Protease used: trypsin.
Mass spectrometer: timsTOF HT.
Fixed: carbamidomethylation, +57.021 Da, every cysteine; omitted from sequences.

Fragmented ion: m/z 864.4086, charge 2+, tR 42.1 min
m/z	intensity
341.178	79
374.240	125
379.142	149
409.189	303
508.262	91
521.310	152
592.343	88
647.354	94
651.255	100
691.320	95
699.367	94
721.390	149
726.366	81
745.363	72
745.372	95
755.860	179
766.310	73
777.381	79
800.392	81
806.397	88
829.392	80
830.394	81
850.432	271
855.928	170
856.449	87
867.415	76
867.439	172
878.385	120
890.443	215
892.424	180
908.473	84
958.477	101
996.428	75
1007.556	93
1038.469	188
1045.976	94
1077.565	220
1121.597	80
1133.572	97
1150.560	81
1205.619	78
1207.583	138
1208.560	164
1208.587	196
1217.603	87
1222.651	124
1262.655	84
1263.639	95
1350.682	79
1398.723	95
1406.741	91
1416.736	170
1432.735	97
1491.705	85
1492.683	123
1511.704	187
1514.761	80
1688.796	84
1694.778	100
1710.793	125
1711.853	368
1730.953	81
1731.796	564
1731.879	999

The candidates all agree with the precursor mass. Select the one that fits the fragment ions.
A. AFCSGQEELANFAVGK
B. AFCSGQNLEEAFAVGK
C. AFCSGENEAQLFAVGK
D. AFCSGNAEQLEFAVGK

AFCSGQNLEEAFAVGK, choice B. Looking at matched b and y ions, we get 7 for A, 11 for B, 5 for C and 5 for D.

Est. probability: 0.99
Ion assignments:
mz,ion
374.240,y4
521.310,y5
592.343,y6
721.390,y7
850.432,y8
1077.565,y10
1205.619,y11
1262.655,y12
379.142,b3
651.255,b6
878.385,b8
1491.705,y14-H2O
1492.683,y14-NH3